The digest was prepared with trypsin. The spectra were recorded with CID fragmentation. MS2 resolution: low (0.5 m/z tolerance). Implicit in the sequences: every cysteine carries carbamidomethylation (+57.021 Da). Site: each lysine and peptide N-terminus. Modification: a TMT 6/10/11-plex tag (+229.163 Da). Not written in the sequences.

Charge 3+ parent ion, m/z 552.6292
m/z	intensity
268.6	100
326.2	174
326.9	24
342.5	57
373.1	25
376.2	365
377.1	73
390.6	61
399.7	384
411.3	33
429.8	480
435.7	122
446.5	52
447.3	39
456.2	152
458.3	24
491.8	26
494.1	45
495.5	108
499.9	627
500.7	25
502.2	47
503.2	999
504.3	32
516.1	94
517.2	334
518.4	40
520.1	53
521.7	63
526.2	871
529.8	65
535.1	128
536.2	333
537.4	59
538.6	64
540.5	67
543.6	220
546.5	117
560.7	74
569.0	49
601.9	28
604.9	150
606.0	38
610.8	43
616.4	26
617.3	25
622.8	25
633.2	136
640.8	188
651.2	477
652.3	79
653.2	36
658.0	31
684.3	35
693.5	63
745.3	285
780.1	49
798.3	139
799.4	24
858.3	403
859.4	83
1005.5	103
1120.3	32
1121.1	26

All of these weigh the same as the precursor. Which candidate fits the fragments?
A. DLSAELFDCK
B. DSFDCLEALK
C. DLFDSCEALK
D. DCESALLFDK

Answer: A, DLSAELFDCK.

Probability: 99%
Labelled peaks: y1 376.2, y2 536.2, y2(2+) 268.6, y3 651.2, y3(2+) 326.2, y4 798.3, y4(2+) 399.7, y5(2+) 456.2, b2 458.3, b5 745.3, b5(2+) 373.1, b6 858.3, b6(2+) 429.8, b7 1005.5, b7(2+) 503.2, b8(2+) 560.7, b9(2+) 640.8, y3-H2O 633.2, b7-H2O(2+) 494.1, a3 517.2, precursor-H2O(3+) 546.5, y1+i 377.1, y2+i 537.4, y3+i 652.3, y4+i 799.4, b6+i 859.4